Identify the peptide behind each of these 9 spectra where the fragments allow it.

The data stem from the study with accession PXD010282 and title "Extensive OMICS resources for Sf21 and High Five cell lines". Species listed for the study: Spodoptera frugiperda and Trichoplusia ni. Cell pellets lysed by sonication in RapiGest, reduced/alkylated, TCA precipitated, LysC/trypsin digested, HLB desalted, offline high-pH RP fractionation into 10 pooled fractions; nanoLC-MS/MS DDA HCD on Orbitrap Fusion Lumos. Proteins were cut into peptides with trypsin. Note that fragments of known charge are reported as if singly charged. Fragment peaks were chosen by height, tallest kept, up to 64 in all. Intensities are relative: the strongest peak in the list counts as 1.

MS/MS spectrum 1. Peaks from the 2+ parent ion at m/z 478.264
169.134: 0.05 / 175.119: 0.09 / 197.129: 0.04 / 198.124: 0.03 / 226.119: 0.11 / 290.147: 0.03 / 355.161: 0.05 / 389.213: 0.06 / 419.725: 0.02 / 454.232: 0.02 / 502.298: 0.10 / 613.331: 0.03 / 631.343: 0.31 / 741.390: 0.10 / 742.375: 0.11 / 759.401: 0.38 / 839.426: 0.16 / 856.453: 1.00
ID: VPQEIVDR (0.99)
Theoretical neutral mass: 954.5134 Da
Share of listed intensity explained: 100%
Backbone bonds with an ion: 7 of 7
Observed mass: 954.513 Da
Order not fixed by the main ion series: none
What each peak is: y(7) (856.45), y(6) (759.40), y(5) (631.34), y(7)-NH3 (839.43), y(6)-NH3 (742.38), internal-PQ (226.12), y(4) (502.30), y(6)-H2O (741.39), y(1) (175.12), y(3) (389.21), a(2) (169.13), internal-PQE (355.16), b(2) (197.13), y(2) (290.15), y(5)-H2O (613.33), internal-PQ-CO (198.12), y(7)-H2O(2+) (419.73), b(4) (454.23)

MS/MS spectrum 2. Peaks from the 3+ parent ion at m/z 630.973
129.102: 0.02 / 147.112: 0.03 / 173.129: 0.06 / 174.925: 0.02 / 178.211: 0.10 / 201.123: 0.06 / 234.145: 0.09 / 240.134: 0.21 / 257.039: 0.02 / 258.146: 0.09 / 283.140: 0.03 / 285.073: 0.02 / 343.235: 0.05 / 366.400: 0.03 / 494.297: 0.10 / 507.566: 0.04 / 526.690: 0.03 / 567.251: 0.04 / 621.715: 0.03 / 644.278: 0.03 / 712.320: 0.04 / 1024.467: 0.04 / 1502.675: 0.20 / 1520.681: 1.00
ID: VTGLPGQNTTSDKNEDSK (0.90)
Theoretical neutral mass: 1889.8967 Da
Share of listed intensity explained: 77%
Backbone bonds with an ion: 6 of 17
Observed mass: 1889.897 Da
Order not fixed by the main ion series: V1-T2, G6-D16
What each peak is: y(14) (1520.68), b(3)-H2O (240.13), y(14)-H2O (1502.68), y(2) (234.15), b(3) (258.15), a(2) (173.13), b(2) (201.12), y(13)(2+) (712.32), y(1) (147.11), internal-PGQ (283.14), y(1)-H2O (129.10)

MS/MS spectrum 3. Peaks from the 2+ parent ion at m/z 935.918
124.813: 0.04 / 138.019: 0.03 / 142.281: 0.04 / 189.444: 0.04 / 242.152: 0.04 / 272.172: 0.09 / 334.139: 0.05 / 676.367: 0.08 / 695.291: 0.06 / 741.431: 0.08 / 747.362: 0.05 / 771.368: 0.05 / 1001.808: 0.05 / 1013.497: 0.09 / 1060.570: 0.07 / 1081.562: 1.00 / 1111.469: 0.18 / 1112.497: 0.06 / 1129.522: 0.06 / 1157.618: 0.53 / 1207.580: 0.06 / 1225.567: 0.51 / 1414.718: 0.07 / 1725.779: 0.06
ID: SYTM[Oxidation]M[Oxidation]GSPGADEGGIIPR (0.60)
Observed mass: 1869.821 Da
What each peak is: y(11) (1081.56), y(2) (272.17), y(7) (741.43), b(3)-H2O (334.14)

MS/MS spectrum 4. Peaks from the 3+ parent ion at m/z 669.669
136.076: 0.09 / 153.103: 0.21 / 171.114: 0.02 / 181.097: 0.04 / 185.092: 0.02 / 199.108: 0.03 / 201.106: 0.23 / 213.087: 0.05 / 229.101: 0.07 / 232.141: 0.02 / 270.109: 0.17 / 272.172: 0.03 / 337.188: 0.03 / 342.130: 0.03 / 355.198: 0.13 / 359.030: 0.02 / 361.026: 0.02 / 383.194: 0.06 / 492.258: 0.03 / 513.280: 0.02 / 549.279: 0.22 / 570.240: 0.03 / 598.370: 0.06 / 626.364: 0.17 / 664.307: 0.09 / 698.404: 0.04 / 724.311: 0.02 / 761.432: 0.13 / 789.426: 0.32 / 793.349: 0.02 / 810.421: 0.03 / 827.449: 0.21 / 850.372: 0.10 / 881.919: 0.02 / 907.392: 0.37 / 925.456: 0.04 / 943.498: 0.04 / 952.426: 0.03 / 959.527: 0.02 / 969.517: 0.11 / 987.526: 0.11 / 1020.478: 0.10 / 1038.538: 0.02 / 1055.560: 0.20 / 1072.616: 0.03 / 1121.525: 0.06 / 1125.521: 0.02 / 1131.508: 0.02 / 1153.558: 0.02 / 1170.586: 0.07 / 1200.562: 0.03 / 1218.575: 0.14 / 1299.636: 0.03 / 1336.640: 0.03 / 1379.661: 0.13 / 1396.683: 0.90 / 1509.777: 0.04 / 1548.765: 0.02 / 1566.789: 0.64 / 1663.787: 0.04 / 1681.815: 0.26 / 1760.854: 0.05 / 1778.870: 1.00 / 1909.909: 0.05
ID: LRENLYPTLGGEDGPYGR (0.99)
Theoretical neutral mass: 2005.9858 Da
Share of listed intensity explained: 32%
Backbone bonds with an ion: 12 of 17
Observed mass: 2005.985 Da
Order not fixed by the main ion series: L1-N4, P15-Y16, G17-R18
What each peak is: y(9) (907.39), b(6) (789.43), y(5) (549.28), internal-DGP (270.11), b(5) (626.36), y(12) (1218.58), a(6) (761.43), b(8) (987.53), b(8)-H2O (969.52), y(10) (1020.48), y(8) (850.37), y(6) (664.31), immonium Y (136.08), y(11) (1121.53), a(5) (598.37), y(12)-H2O (1200.56), y(4) (492.26), b(4) (513.28), a(8) (959.53), y(7) (793.35), y(2) (232.14)

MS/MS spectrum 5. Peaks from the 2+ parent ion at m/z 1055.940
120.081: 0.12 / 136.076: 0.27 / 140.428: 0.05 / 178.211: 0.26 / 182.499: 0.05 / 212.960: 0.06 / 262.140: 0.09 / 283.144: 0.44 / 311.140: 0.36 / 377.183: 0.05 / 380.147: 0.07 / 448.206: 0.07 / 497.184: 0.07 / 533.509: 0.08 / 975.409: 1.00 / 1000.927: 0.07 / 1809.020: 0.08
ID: FYYTDIWM[Oxidation]PWDEADDK (0.90)
Theoretical neutral mass: 2109.8666 Da
Share of listed intensity explained: 76%
Backbone bonds with an ion: 4 of 15
Observed mass: 2109.865 Da
Order not fixed by the main ion series: F1-Y2, Y3-M8, P9-E12, A13-D14, D15-K16
What each peak is: y(8) (975.41), a(2) (283.14), b(2) (311.14), immonium Y (136.08), immonium F (120.08), y(2) (262.14), internal-YTD (380.15), y(4) (448.21)

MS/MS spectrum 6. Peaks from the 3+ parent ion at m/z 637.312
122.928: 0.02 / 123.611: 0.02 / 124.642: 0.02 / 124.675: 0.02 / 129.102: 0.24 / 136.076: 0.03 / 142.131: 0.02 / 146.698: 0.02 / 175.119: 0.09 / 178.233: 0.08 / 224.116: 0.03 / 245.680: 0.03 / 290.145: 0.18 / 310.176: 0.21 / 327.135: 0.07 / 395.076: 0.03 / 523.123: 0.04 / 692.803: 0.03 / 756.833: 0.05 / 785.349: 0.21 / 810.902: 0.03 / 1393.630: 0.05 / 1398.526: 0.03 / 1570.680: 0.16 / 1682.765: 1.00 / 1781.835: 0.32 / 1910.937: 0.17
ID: KVLGEYSEATGRDVDDR (0.90)
Theoretical neutral mass: 1908.9177 Da
Share of listed intensity explained: 60%
Backbone bonds with an ion: 6 of 16
Observed mass: 1908.914 Da
Order not fixed by the main ion series: E5-D15
What each peak is: y(15) (1682.77), y(16) (1781.84), y(14)(2+) (785.35), y(2) (290.15), y(1) (175.12), y(13)(2+) (756.83), immonium Y (136.08), b(15)(2+) (810.90)

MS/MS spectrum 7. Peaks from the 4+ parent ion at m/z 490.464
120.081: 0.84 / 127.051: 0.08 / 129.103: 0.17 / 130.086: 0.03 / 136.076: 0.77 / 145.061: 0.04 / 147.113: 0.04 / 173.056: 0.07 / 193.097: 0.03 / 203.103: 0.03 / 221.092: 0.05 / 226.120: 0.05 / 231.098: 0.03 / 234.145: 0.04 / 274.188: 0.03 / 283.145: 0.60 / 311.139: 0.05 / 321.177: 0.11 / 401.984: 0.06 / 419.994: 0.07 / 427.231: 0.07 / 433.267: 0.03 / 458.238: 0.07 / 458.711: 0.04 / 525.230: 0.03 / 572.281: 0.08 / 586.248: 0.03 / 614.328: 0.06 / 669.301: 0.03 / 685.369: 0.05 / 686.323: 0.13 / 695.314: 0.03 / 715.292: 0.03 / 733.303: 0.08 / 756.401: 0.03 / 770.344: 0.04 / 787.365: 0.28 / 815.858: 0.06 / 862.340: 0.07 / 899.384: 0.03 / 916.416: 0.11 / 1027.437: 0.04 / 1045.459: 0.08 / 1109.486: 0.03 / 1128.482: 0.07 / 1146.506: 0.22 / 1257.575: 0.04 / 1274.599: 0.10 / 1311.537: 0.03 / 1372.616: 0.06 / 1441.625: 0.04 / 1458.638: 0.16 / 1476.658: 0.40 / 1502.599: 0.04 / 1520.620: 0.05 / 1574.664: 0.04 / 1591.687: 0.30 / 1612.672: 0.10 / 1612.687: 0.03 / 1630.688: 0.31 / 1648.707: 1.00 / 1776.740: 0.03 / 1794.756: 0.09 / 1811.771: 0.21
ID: FYGDSDKTEETNNHSSK (0.99)
Theoretical neutral mass: 1957.8290 Da
Share of listed intensity explained: 84%
Backbone bonds with an ion: 16 of 16
Observed mass: 1957.827 Da
Order not fixed by the main ion series: none
What each peak is: y(15) (1648.71), immonium F (120.08), immonium Y (136.08), a(2) (283.15), y(13) (1476.66), y(15)-H2O (1630.69), y(14) (1591.69), y(7) (787.37), y(10) (1146.51), y(16) (1811.77), y(1)-H2O (129.10), y(13)-H2O (1458.64), y(6) (686.32), y(8) (916.42), y(3) (321.18), y(11) (1274.60), y(9) (1045.46), y(5) (572.28), y(4) (458.24), internal-GD (173.06), y(10)-H2O (1128.48), y(15)-H2O(2+) (815.86), b(2) (311.14), internal-YG (221.09), y(11)-NH3 (1257.58), internal-GD-CO (145.06), y(2) (234.15), y(7)-NH3 (770.34), y(1) (147.11), y(14)-NH3 (1574.66), y(9)-H2O (1027.44), y(8)(2+) (458.71), y(8)-NH3 (899.38), y(12)(2+) (695.31), internal-TE (231.10), y(6)-NH3 (669.30), internal-YG-CO (193.10), internal-TE-CO (203.10), y(1)-NH3 (130.09)

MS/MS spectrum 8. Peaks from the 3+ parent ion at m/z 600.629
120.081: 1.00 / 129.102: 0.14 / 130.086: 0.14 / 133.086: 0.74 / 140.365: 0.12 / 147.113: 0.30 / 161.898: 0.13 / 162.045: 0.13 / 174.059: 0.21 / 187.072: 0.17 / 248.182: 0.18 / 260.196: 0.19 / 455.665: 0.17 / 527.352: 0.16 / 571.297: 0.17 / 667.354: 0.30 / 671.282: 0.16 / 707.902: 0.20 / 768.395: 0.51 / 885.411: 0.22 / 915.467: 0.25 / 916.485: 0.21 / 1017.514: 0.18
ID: VPM[Oxidation]NIGEQFTEMFIK (0.90)
Theoretical neutral mass: 1798.8634 Da
Share of listed intensity explained: 57%
Backbone bonds with an ion: 6 of 14
Observed mass: 1798.865 Da
Order not fixed by the main ion series: V1-I5, G6-Q8, E11-F13
What each peak is: immonium F (120.08), y(6) (768.40), y(1) (147.11), y(5) (667.35), y(7) (915.47), b(8) (885.41), y(2) (260.20), b(5) (571.30), internal-GE (187.07), y(1)-NH3 (130.09), y(1)-H2O (129.10)

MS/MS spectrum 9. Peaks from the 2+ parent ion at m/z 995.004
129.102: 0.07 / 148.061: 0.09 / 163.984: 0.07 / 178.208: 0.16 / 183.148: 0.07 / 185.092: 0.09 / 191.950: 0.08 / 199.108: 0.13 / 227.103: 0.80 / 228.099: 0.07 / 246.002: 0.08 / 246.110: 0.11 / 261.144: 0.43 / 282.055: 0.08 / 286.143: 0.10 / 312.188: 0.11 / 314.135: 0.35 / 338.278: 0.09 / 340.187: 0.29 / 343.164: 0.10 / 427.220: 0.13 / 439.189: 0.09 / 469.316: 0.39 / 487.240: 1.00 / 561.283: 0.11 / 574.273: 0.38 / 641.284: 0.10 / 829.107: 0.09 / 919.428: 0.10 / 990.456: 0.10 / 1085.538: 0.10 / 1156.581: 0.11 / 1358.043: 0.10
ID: SASASATTLEALALQSPEIE (0.90)
Theoretical neutral mass: 1987.9950 Da
Share of listed intensity explained: 69%
Backbone bonds with an ion: 7 of 19
Observed mass: 1987.993 Da
Order not fixed by the main ion series: S1-S3, A4-E10, L12-Q15, P17-E18
What each peak is: y(4) (487.24), internal-PE (227.10), y(2) (261.14), y(5) (574.27), internal-SPE (314.14), internal-PEI (340.19), internal-PE-CO (199.11), internal-SPEI (427.22), b(3) (246.11), b(13)-H2O (1156.58), b(10) (919.43), b(12)-H2O (1085.54), b(11) (990.46), y(1) (148.06), internal-SP (185.09), b(3)-H2O (228.10)